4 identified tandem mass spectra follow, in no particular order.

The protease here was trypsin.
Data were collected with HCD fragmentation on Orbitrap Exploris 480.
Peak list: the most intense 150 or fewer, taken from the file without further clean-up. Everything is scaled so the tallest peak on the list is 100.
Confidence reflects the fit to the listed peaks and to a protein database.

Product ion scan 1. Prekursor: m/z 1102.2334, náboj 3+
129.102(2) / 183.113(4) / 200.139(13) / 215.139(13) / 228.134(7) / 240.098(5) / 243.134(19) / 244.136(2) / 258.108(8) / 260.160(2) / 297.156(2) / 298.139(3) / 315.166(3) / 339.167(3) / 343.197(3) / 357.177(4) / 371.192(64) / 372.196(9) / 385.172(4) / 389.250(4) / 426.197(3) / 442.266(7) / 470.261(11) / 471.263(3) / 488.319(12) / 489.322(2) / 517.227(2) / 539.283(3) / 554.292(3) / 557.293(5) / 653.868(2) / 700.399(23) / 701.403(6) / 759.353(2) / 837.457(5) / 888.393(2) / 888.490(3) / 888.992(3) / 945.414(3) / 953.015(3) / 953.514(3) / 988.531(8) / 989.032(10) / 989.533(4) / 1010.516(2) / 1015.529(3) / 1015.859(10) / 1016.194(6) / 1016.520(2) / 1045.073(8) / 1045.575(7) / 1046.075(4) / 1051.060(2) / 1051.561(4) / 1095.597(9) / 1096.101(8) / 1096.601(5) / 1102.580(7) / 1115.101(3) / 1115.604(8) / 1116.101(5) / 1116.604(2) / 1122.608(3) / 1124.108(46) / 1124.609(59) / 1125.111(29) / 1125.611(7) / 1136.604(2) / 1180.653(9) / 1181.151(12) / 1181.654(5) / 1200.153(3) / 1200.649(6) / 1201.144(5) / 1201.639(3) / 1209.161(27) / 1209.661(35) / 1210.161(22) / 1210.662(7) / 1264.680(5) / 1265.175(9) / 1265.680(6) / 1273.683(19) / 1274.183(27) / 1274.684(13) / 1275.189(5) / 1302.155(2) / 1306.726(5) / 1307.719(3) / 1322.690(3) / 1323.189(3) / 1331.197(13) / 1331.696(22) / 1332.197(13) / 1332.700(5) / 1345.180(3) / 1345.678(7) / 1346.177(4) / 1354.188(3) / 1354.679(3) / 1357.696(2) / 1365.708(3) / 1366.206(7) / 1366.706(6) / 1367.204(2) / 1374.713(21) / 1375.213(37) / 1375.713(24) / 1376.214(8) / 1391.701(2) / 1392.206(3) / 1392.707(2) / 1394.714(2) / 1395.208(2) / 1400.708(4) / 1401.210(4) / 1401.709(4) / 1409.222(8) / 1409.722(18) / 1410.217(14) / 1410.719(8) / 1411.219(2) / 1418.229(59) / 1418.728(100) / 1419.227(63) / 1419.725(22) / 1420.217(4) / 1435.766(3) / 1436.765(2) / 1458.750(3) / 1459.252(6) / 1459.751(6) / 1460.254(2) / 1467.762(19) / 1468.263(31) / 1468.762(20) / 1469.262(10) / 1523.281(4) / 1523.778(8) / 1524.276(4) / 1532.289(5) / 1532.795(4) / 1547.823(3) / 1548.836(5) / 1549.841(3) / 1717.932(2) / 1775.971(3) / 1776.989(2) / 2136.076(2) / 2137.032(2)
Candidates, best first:
1. LEQVSSDEGIGTLAENLLEALREHPDVNKK [confident]
Molecular formula: C141H234N40O51 | Mass error: -4.9 ppm | Backbone bonds with an ion: 22 of 29 | Precursor neutral mass: 3303.678 Da | Residues the ladder does not order: L1-E2, N16-L17, A20-L21, R22-E23, P25-D26, N28-K30
Peak labels: 1418.728 y26++ M+1, 371.192 b3+, 1419.227 y26++ M+2, 1124.609 y20++ M+1, 1418.229 y26++, 1124.108 y20++, 1375.213 y25++ M+1, 1209.661 y22++ M+1, 1468.263 y27++ M+1, 1125.111 y20++ M+2, 1209.161 y22++, 1274.183 y23++ M+1, 1375.713 y25++ M+2, 700.399 y6+, 1331.696 y24++ M+1, 1210.161 y22++ M+2, 1419.725 y26++ M+3, 1374.713 y25++, 1468.762 y27++ M+2, 1467.762 y27++, 243.134 b2+, 1273.683 y23++, 1409.722 y26-NH3++, 1410.217 y26-NH3++ M+1, 200.139 int QV-CO, 1331.197 y24++, 215.139 a2+, 1274.684 y23++ M+2, 1332.197 y24++ M+2, 488.319 y4+, 1181.151 y21++ M+1, 470.261 b4+, 1469.262 y27++ M+3, 989.032 y17++ M+1, 372.196 b3+ M+1, 1265.175 y23-NH3++, 1180.653 y21++, 1095.597 y19++, 258.108 int EQ, 1376.214 y25++ M+3, 988.531 y17++, 1115.604 y20-NH3++, 1523.778 y28-NH3++ M+1, 1096.101 y19++ M+1, 1045.073 y18++, 1410.719 y26-NH3++ M+2, 1045.575 y18++ M+1, 228.134 int QV, 1366.206 y25-NH3++, 442.266 a4+, 1210.662 y22++ M+3, 1125.611 y20++ M+3, 1200.649 y22-NH3++, 701.403 y6+ M+1, 1459.252 y27-NH3++, 1265.680 y23-NH3++ M+1, 1459.751 y27-NH3++ M+1, 1366.706 y25-NH3++ M+1, 1116.101 y20-NH3++ M+1, 1201.144 y22-NH3++ M+1, 1096.601 y19++ M+2, 1332.700 y24++ M+3, 1264.680 y23-H2O++, 1548.836 y13+, 1306.726 y11+, 837.457 y7+, 1275.189 y23++ M+3, 1181.654 y21++ M+2, 557.293 b5+, 240.098 int EQ-H2O, 1046.075 y18++ M+2, 389.250 y3+, 989.533 y17++ M+2, 1523.281 y28-NH3++, 357.177 int EQV, 1524.276 y28-NH3++ M+2, 945.414 b9+, 339.167 int EQV-H2O, 1115.101 y20-H2O++, 888.490 y15++, 1322.690 y24-NH3++, 554.292 int PDVNK, 953.514 y16++ M+1, 343.197 a3+, 426.197 int PDVN, 1775.971 y15+, 888.992 y15++ M+1, 1435.766 y12+, 953.015 y16++, 1365.708 y25-H2O++, 1122.608 y9+, 471.263 b4+ M+1, 1549.841 y13+ M+1, 1200.153 y22-H2O++, 1323.189 y24-NH3++ M+1, 315.166 int QVS, 539.283 b5-H2O+, 1307.719 y11+ M+1, 1201.639 y22-NH3++ M+2, 1367.204 y25-NH3++ M+2, 1116.604 y20-NH3++ M+2, 489.322 y4+ M+1, 129.102 y1-H2O+, 1411.219 y26-NH3++ M+3, 759.353 b7+, 1460.254 y27-NH3++ M+2, 297.156 int QVS-H2O, 653.868 y11++, 1776.989 y15+ M+1, 888.393 b8+, 1436.765 y12+ M+1, 244.136 b2+ M+1

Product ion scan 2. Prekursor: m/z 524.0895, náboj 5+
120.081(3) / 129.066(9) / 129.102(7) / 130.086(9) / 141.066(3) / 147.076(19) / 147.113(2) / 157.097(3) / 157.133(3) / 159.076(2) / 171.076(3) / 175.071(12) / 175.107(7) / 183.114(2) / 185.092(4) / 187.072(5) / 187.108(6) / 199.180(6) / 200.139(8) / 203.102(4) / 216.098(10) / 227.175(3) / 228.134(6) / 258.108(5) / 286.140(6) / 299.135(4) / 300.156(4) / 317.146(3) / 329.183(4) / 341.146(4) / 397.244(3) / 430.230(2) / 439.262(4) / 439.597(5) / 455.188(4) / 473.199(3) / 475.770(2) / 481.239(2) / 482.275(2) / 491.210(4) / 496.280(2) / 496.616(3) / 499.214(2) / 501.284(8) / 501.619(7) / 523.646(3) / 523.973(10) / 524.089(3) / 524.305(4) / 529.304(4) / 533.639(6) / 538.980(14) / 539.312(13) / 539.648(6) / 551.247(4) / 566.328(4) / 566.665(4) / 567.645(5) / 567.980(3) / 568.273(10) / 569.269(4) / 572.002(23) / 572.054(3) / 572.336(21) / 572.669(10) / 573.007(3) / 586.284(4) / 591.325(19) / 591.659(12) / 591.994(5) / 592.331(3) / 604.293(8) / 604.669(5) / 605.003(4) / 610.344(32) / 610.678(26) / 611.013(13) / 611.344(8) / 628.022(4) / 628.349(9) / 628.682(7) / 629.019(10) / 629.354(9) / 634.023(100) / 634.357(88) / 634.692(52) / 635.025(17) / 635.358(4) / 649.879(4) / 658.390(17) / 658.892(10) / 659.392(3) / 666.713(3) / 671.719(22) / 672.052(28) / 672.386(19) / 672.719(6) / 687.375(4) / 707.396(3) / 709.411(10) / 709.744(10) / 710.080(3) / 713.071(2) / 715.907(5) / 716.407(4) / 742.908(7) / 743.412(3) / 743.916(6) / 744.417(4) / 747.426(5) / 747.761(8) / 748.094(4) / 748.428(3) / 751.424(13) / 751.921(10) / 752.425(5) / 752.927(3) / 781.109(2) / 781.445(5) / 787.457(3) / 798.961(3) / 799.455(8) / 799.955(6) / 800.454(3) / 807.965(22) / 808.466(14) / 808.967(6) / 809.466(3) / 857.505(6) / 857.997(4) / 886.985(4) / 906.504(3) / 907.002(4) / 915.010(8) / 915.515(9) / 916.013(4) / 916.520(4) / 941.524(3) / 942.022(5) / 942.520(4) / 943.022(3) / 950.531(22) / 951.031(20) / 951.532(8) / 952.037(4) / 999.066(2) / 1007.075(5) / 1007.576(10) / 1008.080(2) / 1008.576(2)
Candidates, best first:
1. SSTTNLIADVLADTINRRRVAMAK [confident]
Molecular formula: C109H194N36O36S | Mass error: -2.5 ppm | Backbone bonds with an ion: 13 of 23 | Precursor neutral mass: 2615.411 Da | Residues the ladder does not order: T14-A23
Peak labels: 634.023 y17+++, 634.357 y17+++ M+1, 634.692 y17+++ M+2, 610.344 y16+++, 672.052 y18+++ M+1, 610.678 y16+++ M+1, 572.002 y15+++, 671.719 y18+++, 807.965 y14++, 950.531 y17++, 572.336 y15+++ M+1, 951.031 y17++ M+1, 672.386 y18+++ M+2, 147.076 a2+, 658.390 y11++, 635.025 y17+++ M+3, 538.980 y14+++, 808.466 y14++ M+1, 751.424 y13++, 539.312 y14+++ M+1, 611.013 y16+++ M+2, 175.071 b2+, 1007.576 y18++ M+1, 709.411 y19+++, 572.669 y15+++ M+2, 751.921 y13++ M+1, 709.744 y19+++ M+1, 658.892 y11++ M+1, 216.098 int TN, 130.086 y1-NH3+, 915.515 y16++ M+1, 501.284 y13+++, 604.293 b6+, 915.010 y16++, 611.344 y16+++ M+3, 200.139 y2-H2O+, 747.761 y20+++ M+1, 799.455 y14-NH3++, 951.532 y17++ M+2, 175.107 int TT-CO, 501.619 y13+++ M+1, 742.908 y13-NH3++, 129.102 y1-H2O+, 808.967 y14++ M+2, 799.955 y14-NH3++ M+1, 857.505 y15++, 672.719 y18+++ M+3, 539.648 y14+++ M+2, 228.134 int NL, 199.180 int LI-CO, 286.140 int ADV, 747.426 y20+++, 258.108 b3-H2O+, 781.445 y21+++ M+1, 715.907 y12++, 1007.075 y18++, 752.425 y13++ M+2, 439.597 y11+++ M+1, 942.022 y17-NH3++, 187.072 int AD, 203.102 int TT, 329.183 int TNL, 916.013 y16++ M+2, 952.037 y17++ M+3, 185.092 int TT-H2O, 439.262 y11+++, 942.520 y17-NH3++ M+1, 916.520 y16++ M+3, 649.879 y11-NH3++, 300.156 int IAD, 586.284 b6-H2O+, 716.407 y12++ M+1, 491.210 b5+, 748.094 y20+++ M+2, 299.135 int TTN-H2O, 907.002 y16-NH3++ M+1, 809.466 y14++ M+3, 659.392 y11++ M+2, 710.080 y19+++ M+2, 227.175 int LI, 906.504 y16-NH3++, 743.412 y13-NH3++ M+1, 800.454 y14-NH3++ M+2, 752.927 y13++ M+3, 317.146 int TTN, 573.007 y15+++ M+3, 473.199 b5-H2O+, 941.524 y17-H2O++, 943.022 y17-NH3++ M+2, 748.428 y20+++ M+3, 798.961 y14-H2O++, 524.089 precursor^5, 707.396 y12-NH3++, 430.230 int TTNL, 147.113 y1+, 159.076 int AD-CO, 781.109 y21+++, 1008.080 y18++ M+2, 1008.576 y18++ M+3

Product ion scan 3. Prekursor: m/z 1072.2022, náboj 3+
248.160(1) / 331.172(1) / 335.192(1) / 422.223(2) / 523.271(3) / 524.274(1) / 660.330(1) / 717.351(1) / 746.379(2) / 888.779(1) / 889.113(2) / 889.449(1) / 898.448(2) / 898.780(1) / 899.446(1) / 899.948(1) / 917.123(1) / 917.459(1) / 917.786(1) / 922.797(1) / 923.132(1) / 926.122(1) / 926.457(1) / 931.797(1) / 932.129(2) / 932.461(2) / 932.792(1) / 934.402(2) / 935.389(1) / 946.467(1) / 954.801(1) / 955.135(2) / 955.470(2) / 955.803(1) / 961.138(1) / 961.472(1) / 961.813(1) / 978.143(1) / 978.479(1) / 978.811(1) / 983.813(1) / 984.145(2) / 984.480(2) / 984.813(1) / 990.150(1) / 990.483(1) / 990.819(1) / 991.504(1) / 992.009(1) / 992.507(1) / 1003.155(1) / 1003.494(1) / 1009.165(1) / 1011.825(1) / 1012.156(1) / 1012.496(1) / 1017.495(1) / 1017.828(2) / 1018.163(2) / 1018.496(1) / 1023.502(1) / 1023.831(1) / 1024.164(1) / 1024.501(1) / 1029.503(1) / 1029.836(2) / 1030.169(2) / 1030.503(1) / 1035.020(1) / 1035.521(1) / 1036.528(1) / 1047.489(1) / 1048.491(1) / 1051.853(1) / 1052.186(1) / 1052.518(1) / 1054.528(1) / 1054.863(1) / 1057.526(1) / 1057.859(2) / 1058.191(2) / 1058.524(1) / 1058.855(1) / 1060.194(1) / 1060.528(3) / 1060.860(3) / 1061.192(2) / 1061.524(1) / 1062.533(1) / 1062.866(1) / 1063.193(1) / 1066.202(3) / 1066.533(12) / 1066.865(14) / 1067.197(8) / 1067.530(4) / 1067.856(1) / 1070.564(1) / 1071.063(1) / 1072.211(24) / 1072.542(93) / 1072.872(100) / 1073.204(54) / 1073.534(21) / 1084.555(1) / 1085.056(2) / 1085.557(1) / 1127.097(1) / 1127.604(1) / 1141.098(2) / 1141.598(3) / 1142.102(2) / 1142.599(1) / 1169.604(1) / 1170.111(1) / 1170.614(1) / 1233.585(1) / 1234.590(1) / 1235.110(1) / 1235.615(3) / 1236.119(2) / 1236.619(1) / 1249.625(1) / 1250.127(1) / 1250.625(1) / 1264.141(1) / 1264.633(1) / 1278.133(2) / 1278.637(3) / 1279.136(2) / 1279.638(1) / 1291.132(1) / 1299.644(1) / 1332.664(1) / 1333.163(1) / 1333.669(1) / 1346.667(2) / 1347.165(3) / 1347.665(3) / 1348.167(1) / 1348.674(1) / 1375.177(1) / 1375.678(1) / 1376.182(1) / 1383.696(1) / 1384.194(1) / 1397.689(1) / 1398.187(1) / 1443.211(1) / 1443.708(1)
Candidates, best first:
1. SSRTSVQPTFTASQYRALSVLGC(cam)GHTSSTK [confident]
Molecular formula: C135H220N42O47S | Mass error: +0.3 ppm | Backbone bonds with an ion: 15 of 29 | Precursor neutral mass: 3213.585 Da | Residues the ladder does not order: S1-R3, T4-Q7, P8-F10, T11-A17, T29-K30
Peak labels: 1066.865 precursor-NH3+++ M+1, 1066.533 precursor-NH3+++, 1067.197 precursor-NH3+++ M+2, 1067.530 precursor-NH3+++ M+3, 1066.202 precursor-H2O+++, 1278.637 b24++ M+1, 523.271 y5+, 1347.665 y13+ M+1, 1141.598 b21++ M+1, 422.223 y4+, 1279.136 b24++ M+2, 934.402 y9+, 1142.102 b21++ M+2, 1278.133 b24++, 1141.098 b21++, 1346.667 y13+, 1085.056 b20++ M+1, 746.379 b7+, 1250.127 b23++ M+1, 1062.533 y20++, 1047.489 y10+, 1170.111 b22++ M+1, 1084.555 b20++, 1250.625 b23++ M+2, 992.009 b18++ M+1, 717.351 y7+, 1085.557 b20++ M+2, 1235.110 y23++, 335.192 y3+, 1279.638 b24++ M+3, 331.172 b3+, 660.330 y6+, 1233.585 y12+, 991.504 b18++, 1048.491 y10+ M+1, 1169.604 b22++, 1170.614 b22++ M+2, 1035.521 b19++ M+1, 1249.625 b23++, 1142.599 b21++ M+3, 248.160 y2+, 524.274 y5+ M+1, 1234.590 y12+ M+1, 992.507 b18++ M+2, 1035.020 b19++, 1348.674 y13+ M+2

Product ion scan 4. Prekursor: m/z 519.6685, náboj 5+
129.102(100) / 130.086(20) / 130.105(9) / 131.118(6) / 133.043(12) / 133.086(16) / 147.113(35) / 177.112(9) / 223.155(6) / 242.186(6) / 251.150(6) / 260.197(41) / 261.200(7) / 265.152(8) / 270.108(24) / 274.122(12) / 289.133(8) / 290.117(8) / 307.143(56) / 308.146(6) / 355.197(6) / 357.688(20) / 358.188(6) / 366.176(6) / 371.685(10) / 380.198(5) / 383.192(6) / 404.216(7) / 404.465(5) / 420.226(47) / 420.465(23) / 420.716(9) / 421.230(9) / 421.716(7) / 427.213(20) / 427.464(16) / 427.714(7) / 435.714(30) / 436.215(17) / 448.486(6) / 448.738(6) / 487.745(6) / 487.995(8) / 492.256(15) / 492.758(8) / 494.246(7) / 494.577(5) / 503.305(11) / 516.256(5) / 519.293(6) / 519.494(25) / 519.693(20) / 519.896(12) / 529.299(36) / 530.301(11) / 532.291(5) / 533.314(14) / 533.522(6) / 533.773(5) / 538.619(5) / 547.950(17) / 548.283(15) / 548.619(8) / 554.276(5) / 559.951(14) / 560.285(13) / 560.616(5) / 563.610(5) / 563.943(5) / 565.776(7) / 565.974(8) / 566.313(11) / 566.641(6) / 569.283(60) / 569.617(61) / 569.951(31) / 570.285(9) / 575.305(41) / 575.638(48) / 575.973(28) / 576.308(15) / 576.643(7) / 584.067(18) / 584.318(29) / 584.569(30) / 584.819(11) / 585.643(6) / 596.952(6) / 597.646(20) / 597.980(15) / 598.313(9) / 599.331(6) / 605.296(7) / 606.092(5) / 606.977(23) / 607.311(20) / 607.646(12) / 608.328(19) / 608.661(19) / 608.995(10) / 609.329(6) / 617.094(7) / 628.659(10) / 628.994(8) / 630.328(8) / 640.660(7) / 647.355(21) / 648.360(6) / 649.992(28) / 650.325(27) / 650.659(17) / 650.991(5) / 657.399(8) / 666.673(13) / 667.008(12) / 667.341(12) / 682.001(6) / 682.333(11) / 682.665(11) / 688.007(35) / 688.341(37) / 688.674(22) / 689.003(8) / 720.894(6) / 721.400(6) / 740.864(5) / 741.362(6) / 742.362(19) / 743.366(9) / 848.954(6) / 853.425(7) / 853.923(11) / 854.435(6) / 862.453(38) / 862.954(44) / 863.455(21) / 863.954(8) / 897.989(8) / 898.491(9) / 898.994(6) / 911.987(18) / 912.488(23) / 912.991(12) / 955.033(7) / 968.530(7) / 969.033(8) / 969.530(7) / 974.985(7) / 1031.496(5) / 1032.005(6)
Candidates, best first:
1. ADRVYHQLM(ox)GHRPQLENLLC(cam)K [confident]
Molecular formula: C111H180N36O32S2 | Mass error: +2.1 ppm | Backbone bonds with an ion: 12 of 20 | Precursor neutral mass: 2593.306 Da | Residues the ladder does not order: A1-H6, G10-R12, P13-Q14
Peak labels: 129.102 y1-H2O+, 569.617 b14+++ M+1, 569.283 b14+++, 307.143 y2+, 575.638 y14+++, 420.226 y3+, 862.954 y14++, 688.341 b17+++ M+1, 688.007 b17+++, 147.113 y1+, 569.951 b14+++ M+2, 435.714 b7++, 575.973 y14+++ M+1, 649.992 b16+++, 650.325 b16+++ M+1, 606.977 b15+++, 688.674 b17+++ M+2, 863.455 y14++ M+1, 647.355 y5+, 130.086 y1-NH3+, 607.311 b15+++ M+1, 742.362 b6+, 436.215 b7++ M+1, 650.659 b16+++ M+2, 576.308 y14+++ M+2, 492.256 b8++, 533.314 y4+, 607.646 b15+++ M+2, 133.043 Imm-C(cam), 853.923 b14++ M+1, 371.685 b6++, 743.366 b6+ M+1, 130.105 y1-H2O+ M+1, 570.285 b14+++ M+3, 421.230 y3+ M+1, 689.003 b17+++ M+3, 289.133 y2-H2O+, 630.328 y5-NH3+, 863.954 y14++ M+2, 492.758 b8++ M+1, 290.117 y2-NH3+, 853.425 b14++, 576.643 y14+++ M+3, 565.776 b9++, 494.246 b12+++, 1032.005 b17++ M+1, 308.146 y2+ M+1, 648.360 y5+ M+1, 741.362 b12++ M+1, 740.864 b12++, 1031.496 b17++, 494.577 b12+++ M+1, 650.991 b16+++ M+3